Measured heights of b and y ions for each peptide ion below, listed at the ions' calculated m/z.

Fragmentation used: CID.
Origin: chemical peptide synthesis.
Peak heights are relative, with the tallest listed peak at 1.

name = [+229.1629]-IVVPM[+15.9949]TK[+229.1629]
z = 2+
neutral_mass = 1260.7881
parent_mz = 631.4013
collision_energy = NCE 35
ProductMz,relative abundance,Annotation
343.254,0.29,b1
361.209,0.02,y4++
376.276,0.10,y1
442.323,0.42,b2
460.278,0.06,y6++
477.323,0.06,y2
541.391,1.00,b3
624.359,0.05,y3
721.412,0.77,y4
785.479,0.02,b5
820.480,0.19,y5
886.527,0.03,b6
919.548,0.27,y6
//

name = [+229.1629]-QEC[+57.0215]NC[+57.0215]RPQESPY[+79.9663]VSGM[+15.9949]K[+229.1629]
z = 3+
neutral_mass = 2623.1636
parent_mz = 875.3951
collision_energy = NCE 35
ProductMz,relative abundance,Annotation
358.229,0.02,b1
376.276,0.03,y1
487.271,0.04,b2
539.242,0.12,b6++
553.761,0.01,y7++
580.333,0.02,y3
647.302,0.02,b3
651.798,0.06,b8++
667.365,0.03,y4
716.319,0.35,b9++
725.828,0.02,y10++
759.835,1.00,b10++
761.345,0.12,b4
766.433,0.02,y5
774.354,0.02,y11++
808.361,0.03,b11++
852.405,0.05,y12++
921.376,0.03,b5
979.410,0.03,b13++
989.442,0.02,y14++
1009.463,0.02,y6
1022.926,0.01,b14++
1051.437,0.01,b15++
1069.457,0.03,y15++
1077.477,0.03,b6
1106.516,0.32,y7
1124.955,0.03,b16++
1133.978,0.03,y16++
1193.547,0.09,y8
1431.631,0.01,b9
1547.701,0.03,y11
//

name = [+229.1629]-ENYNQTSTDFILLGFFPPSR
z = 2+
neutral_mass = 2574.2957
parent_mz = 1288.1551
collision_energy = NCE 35
ProductMz,relative abundance,Annotation
359.204,0.03,y3
456.257,0.37,y4
473.256,0.22,b2
573.837,0.04,y10++
603.325,0.28,y5
636.319,0.27,b3
647.371,0.02,y11++
704.885,0.06,y12++
750.393,0.59,y6
755.409,0.04,y13++
798.925,0.05,y14++
807.415,0.97,y7
849.448,0.05,y15++
878.421,0.72,b5
913.478,0.07,y16++
920.499,0.54,y8
970.499,0.12,y17++
979.468,0.40,b6
1033.583,0.86,y9
1052.031,0.06,y18++
1066.500,0.27,b7
1146.667,0.33,y10
1167.548,0.21,b8
1293.735,1.00,y11
1408.762,0.24,y12
1429.643,0.38,b10
1509.810,0.35,y13
1542.727,0.56,b11
1596.842,0.49,y14
1655.811,0.36,b12
1697.890,0.50,y15
1768.896,0.34,b13
1825.917,0.19,b14
1939.991,0.23,y17
1972.985,0.17,b15
//

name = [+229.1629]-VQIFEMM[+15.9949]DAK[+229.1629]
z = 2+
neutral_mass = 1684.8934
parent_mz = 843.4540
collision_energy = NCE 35
ProductMz,relative abundance,Annotation
329.239,0.14,b1
376.276,0.43,y1
447.313,1.00,y2
457.297,0.29,b2
562.340,0.14,y3
570.381,0.29,b3
717.450,0.29,b4
977.533,0.14,b6
1116.527,0.14,y7
1229.611,0.14,y8
1239.595,0.57,b8
1357.669,0.14,y9
//

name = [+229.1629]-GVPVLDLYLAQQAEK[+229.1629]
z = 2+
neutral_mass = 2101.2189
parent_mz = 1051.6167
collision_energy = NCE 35
ProductMz,relative abundance,Annotation
376.276,0.18,y1
386.260,0.48,b2
483.313,0.02,b3
505.318,0.12,y2
576.355,0.19,y3
582.381,0.20,b4
695.465,0.16,b5
704.414,0.16,y4
810.492,1.00,b6
832.473,0.23,y5
858.990,0.02,y13++
903.510,0.53,y6
923.576,0.25,b7
1016.594,0.39,y7
1086.640,0.31,b8
1179.657,0.34,y8
1199.724,0.30,b9
1270.761,0.21,b10
1292.741,0.77,y9
1398.819,0.11,b11
1407.768,0.27,y10
1520.852,0.16,y11
1526.878,0.07,b12
1597.915,0.05,b13
1619.921,0.03,y12
1716.973,0.75,y13
1726.958,0.08,b14
1816.042,0.01,y14
//